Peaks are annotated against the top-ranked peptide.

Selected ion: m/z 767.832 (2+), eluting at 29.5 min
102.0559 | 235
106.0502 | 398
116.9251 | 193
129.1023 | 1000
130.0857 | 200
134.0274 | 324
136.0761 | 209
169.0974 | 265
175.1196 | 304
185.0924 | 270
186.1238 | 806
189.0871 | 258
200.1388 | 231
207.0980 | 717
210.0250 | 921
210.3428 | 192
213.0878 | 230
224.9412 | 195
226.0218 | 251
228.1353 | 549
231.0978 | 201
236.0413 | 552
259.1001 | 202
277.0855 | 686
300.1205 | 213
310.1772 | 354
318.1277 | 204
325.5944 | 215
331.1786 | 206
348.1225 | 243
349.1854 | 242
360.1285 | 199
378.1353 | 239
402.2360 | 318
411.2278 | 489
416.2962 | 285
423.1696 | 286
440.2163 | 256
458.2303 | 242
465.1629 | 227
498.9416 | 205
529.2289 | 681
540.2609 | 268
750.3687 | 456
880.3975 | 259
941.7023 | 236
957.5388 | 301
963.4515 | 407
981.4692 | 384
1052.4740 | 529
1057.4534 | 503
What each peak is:
  106.0502 y1
  207.0980 y2
  186.1238 b2
  349.1854 b3
  880.3975 b8
  981.4692 b9
  1052.4740 b10
  189.0871 y2-H2O
  318.1277 y3-H2O
  465.1629 y4-H2O
  169.0974 b2-NH3
  331.1786 b3-H2O
  963.4515 b9-H2O
  348.1225 int. AM[Oxidation]E
  378.1353 int. M[Oxidation]ET
  102.0559 imm(E)
  136.0761 imm(Y)
Putative peptide: GKYTEETATAM[Oxidation]ETS
Confidence: 99%
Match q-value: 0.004

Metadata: The protease here was trypsin. MS/MS on Q Exactive, fragmentation by HCD.